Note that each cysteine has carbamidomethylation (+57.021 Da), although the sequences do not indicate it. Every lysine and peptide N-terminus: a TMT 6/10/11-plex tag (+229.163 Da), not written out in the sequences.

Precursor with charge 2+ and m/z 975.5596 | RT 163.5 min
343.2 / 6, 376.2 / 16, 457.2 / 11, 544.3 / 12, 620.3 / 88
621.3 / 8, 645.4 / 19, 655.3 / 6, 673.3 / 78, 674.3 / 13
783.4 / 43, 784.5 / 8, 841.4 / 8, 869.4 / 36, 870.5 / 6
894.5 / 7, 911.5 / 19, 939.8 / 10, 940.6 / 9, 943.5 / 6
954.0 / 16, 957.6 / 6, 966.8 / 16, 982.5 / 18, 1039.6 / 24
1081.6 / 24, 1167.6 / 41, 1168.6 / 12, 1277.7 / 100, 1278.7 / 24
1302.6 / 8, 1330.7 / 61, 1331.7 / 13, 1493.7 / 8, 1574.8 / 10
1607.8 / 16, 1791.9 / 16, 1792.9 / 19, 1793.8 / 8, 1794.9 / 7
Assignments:
343.2 b1+
376.2 y1+
457.2 b2+
544.3 b3+
620.3 y3+
621.3 y3+ isotope
645.4 a4+
655.3 b4-H2O+
673.3 b4+
674.3 b4+ isotope
783.4 y4+
784.5 y4+ isotope
841.4 a6+
869.4 b6+
870.5 b6+ isotope
894.5 y5-NH3+
911.5 y5+
940.6 a7+
966.8 precursor-H2O++
982.5 y6+
1039.6 b8+
1081.6 y7+
1167.6 b9+
1168.6 b9+ isotope
1277.7 y9+
1278.7 y9+ isotope
1302.6 a10+
1330.7 b10+
1331.7 b10+ isotope
1493.7 y11+
1574.8 b12+
1607.8 y12+
Rank 1: LNSEPVVAQYPFK
Probability correct: 99%
Modified residues: only the fixed ones | Elemental formula: C86[13C]8H146N18[15N]2O24 | Bonds covered: 10 of 12 | From protein: Titin (Ttn, A2ASS6) | Position in protein: 24116-24128 | Taxon: Mus musculus | Precursor neutral mass: 1949.105 Da

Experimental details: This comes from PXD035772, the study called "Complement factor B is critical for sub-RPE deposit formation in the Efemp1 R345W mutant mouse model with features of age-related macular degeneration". Species of origin: Mus musculus. Proteins were digested with trypsin. Run on Orbitrap Fusion Lumos, fragmented with CID. The fragment scans are low resolution (about ±0.5 m/z).